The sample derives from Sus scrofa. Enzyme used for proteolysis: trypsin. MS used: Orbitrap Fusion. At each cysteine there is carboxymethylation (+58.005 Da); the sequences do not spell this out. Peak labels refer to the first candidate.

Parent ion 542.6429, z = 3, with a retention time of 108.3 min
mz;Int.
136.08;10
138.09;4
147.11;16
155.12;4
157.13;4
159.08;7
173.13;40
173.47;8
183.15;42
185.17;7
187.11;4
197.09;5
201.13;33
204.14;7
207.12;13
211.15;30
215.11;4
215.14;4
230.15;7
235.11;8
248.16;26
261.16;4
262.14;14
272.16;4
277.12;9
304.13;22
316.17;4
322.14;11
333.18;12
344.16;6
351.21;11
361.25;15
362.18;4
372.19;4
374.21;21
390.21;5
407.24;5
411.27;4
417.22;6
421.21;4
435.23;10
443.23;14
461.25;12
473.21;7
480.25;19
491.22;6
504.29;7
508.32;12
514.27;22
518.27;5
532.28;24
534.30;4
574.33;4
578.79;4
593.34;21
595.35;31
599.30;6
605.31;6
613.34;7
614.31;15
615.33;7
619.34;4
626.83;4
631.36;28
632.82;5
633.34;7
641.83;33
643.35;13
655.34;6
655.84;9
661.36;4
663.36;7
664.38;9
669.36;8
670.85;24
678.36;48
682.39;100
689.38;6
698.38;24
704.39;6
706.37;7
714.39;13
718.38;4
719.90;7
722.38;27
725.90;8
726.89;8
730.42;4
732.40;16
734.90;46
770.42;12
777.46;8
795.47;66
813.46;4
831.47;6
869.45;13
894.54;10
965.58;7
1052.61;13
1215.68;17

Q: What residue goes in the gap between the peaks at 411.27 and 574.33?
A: Observed difference: 163.06. Matching residue: tyrosine (Y). Residue mass: 163.06.

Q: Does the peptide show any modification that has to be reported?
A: Modifications to report: none.

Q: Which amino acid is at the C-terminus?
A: Lysine, written K.

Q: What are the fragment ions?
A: 136.08: immonium Y | 147.11: y1 | 173.13: a2 | 201.13: b2 | 230.15: y2-18 | 248.16: y2 | 304.13: internal-YSA-18 | 322.14: internal-YSA | 333.18: y6-17^2 | 361.25: y3 | 374.21: internal-PIY | 411.27: b4 | 421.21: internal-YSAV | 435.23: internal-IYSA | 461.25: internal-PIYS | 508.32: y4 | 532.28: internal-PIYSA | 574.33: b5 | 595.35: y5 | 631.36: internal-PIYSAV | 643.35: b6-18 | 661.36: b6 | 664.38: y6-18 | 682.39: y6 | 714.39: b7-18 | 732.40: b7 | 777.46: y7-18 | 795.47: y7 | 813.46: b8-18 | 831.47: b8 | 894.54: y8 | 965.58: y9 | 1052.61: y10 | 1215.68: y11

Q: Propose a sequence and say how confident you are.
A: VTPIYSAVLSSFLTK
Reliability: confident
Other possibilities: n/a

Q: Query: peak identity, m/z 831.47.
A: m/z 831.47 is identified as b8, representing the first 8 residues (VTPIYSAV), charge 1+.